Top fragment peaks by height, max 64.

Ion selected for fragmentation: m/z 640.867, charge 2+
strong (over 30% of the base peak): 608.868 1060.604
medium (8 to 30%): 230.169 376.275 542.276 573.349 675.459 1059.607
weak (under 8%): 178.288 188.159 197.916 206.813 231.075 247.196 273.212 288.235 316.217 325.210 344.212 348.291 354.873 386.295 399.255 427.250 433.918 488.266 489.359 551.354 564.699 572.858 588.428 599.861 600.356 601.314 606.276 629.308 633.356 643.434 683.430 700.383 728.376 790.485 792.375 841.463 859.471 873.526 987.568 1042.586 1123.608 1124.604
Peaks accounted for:
230.169,intact tag
316.217,a1
344.212,b1
376.275,y1
427.250,b2-CH4SO
489.359,y2
542.276,b3-CH4SO
588.428,y3
606.276,b3
608.868,p-CH4SO++
629.308,b4-CH4SO
675.459,y4
728.376,b5-CH4SO
790.485,y5
792.375,b5
841.463,b6-CH4SO
873.526,y6-CH4SO
Likeliest peptide: [TMT6plex]-NM[Oxidation]DSVLK[TMT6plex] - very strong
Modified residues: a TMT 6/10/11-plex tag on the N-terminus, oxidation on M2 and a TMT 6/10/11-plex tag on K7; Chemical formula: C49[13C]8H99N11[15N]2O17S; Intensity explained: 64%; Source protein: Multimerin-2 (Mmrn2, A6H6E2); Protein's organism: Mus musculus

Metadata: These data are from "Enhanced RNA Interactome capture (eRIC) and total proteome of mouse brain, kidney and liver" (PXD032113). The biological source of the sample is Mus musculus. Ex vivo enhanced RNA interactome capture (eRIC) was used to define the RNA-bound proteomes of mouse brain, kidney and liver, comparing UV-crosslinked organ cryosections with non-crosslinked controls and with the total proteome input. Organ cryosections UV-crosslinked (254 nm) or not, lysed, poly(A) RNPs captured on LNA2.T beads and RNase-eluted; SP3 digestion, TMT10plex labelling, high-pH fractionation; nano-LC C18 on Orbitrap Fusion Lumos, positive DDA. The sample: strain: C57BL/6J; genotype: wild type. Enzymatic digestion was performed using trypsin. Analysis was carried out on Orbitrap Fusion Lumos.